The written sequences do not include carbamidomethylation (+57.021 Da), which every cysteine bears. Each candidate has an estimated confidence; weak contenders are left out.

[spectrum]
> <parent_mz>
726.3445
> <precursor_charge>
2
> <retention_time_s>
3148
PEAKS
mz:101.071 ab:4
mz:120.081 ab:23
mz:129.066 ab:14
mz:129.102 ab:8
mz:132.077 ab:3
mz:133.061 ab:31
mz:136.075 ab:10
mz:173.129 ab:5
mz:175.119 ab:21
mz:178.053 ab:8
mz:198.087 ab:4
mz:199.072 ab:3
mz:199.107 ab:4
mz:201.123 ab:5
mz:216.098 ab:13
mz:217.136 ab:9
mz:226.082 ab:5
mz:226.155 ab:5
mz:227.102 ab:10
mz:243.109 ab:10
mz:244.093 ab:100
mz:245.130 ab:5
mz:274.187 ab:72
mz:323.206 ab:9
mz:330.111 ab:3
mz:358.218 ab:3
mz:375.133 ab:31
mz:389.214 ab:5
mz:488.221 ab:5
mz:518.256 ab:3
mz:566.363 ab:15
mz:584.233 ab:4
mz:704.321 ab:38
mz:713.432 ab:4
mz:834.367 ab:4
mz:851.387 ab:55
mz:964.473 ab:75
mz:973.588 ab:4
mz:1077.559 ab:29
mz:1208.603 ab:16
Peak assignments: 101.07 [imm(Q)], 120.08 [imm(F)], 175.12 [y1], 216.10 [a2], 217.14 [int. MI-CO], 226.08 [b2-H2O], 244.09 [b2], 245.13 [int. MI], 274.19 [y2], 358.22 [int. MIL], 375.13 [b3], 389.21 [y3], 488.22 [b4], 518.26 [y4], 704.32 [y6], 834.37 [y7-NH3], 851.39 [y7], 964.47 [y8], 1077.56 [y9], 1208.60 [y10]
Candidate peptides:
  N[Deamidated]QMILFGEEDVR (confidence 85%)
  NQ[Deamidated]MILFGEEDVR (confidence 15%)
Too few site-determining ions to place the modification firmly.
Mods: deamidation on N1
Molecular formula: C62H98N16O22S
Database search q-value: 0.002
Protein: Angiotensin-converting enzyme 2 (ACE2, Q9BYF1)
Protein positions: 660-671
Measured neutral mass: 1450.674 Da
Order taken from the database: N1-Q2, G7-E8

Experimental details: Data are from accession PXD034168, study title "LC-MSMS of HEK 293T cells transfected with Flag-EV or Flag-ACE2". Taxon: Homo sapiens. The digesting enzyme was trypsin. Setup: Q Exactive HF, HCD.